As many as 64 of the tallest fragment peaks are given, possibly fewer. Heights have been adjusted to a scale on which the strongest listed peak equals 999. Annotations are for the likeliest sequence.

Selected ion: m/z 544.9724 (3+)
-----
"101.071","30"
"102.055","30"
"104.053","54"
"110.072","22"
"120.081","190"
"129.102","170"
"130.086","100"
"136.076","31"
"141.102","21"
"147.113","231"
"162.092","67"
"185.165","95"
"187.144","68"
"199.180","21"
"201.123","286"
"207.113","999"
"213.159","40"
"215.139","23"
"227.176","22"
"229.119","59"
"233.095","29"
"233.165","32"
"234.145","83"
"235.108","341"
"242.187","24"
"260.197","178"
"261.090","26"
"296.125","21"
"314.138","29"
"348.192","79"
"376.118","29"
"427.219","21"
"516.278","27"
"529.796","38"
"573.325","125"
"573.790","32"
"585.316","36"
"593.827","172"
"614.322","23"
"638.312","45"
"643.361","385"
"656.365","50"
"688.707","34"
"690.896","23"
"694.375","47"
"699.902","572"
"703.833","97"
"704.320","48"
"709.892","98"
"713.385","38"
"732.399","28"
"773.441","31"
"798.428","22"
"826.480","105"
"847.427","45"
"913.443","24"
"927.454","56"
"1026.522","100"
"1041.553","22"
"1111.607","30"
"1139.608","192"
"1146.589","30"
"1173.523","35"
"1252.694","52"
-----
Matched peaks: 101.071 is imm(Q) | 102.055 is imm(E) | 120.081 is imm(F) | 129.102 is y1-H2O | 130.086 is y1-NH3 | 147.113 is y1 | 185.165 is int. LV-CO | 207.113 is a2 | 213.159 is int. LV | 235.108 is b2 | 242.187 is y2-H2O | 260.197 is y2 | 296.125 is int. EPS-H2O | 314.138 is int. EPS | 348.192 is b3 | 427.219 is int. LEPS | 529.796 is y9++ | 573.325 is y5 | 585.316 is y10-NH3++ | 593.827 is y10++ | 614.322 is b11-NH3++ | 643.361 is y11++ | 690.896 is y12-H2O++ | 699.902 is y12++ | 773.441 is y13++ | 798.428 is y7-NH3 | 1041.553 is y9-NH3
Assignment: SFLVQSRLEPSELK
Chance of being right: 99%
Could also be: none found
Modifications: none; Molecular formula: C73H121N19O23; Calculated monoisotopic mass: 1631.8883 Da; Mass error: +4.3 ppm; Explained intensity: 66%; Species: Mus musculus

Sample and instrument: The sample comes from Mus musculus. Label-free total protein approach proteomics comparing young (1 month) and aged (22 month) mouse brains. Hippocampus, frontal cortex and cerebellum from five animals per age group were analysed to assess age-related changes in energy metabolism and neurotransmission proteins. Conditions of this sample: strain: C57BL/10J; extract: SDS lysate, MED FASP LysC and trypsin digest. The proteins had been digested by trypsin. Instrument: Q Exactive HF (fragmentation by HCD).